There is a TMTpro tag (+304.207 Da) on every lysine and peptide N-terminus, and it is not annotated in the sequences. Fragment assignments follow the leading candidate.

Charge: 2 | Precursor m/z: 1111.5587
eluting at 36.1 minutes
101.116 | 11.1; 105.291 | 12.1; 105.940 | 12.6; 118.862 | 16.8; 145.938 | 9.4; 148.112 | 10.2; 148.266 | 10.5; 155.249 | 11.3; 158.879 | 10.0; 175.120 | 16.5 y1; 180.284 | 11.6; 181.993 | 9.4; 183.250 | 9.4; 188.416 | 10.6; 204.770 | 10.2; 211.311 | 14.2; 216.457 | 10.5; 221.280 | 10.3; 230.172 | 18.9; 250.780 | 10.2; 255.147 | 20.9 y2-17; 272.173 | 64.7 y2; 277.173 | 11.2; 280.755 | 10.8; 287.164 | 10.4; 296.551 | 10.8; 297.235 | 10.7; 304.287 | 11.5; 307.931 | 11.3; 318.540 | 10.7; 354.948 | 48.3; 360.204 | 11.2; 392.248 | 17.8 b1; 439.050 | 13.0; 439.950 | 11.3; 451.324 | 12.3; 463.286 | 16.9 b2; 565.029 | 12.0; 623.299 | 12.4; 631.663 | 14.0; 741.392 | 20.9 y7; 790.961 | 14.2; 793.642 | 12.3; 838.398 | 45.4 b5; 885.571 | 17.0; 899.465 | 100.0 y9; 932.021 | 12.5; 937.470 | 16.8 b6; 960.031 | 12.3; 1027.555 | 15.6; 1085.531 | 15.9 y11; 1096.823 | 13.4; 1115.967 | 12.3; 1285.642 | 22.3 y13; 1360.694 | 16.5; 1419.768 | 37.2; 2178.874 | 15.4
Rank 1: SAMEDVTVADASPATAEPR, confident, 99%
Chemical formula: C86[13C]7H153N23[15N]2O35S
Mass error: +7.7 ppm
Bonds covered: 9 of 18
Source protein: A-kinase anchor protein 13 (Akap13, E9Q394)
Organism: Mus musculus
Observed mass: 2221.103 Da
Order not shown by the fragments: M3-D5, T7-V8, A9-D10, A11-S12, P13-E17

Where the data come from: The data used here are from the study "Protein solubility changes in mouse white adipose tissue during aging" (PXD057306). The analysed material came from Mus musculus. Sample details: run type: fraction series; material: white adipose tissue; fraction: basic pH reverse phase fraction 12. Proteolysis: trypsin. Spectra were acquired by HCD fragmentation; the instrument was Q Exactive HF.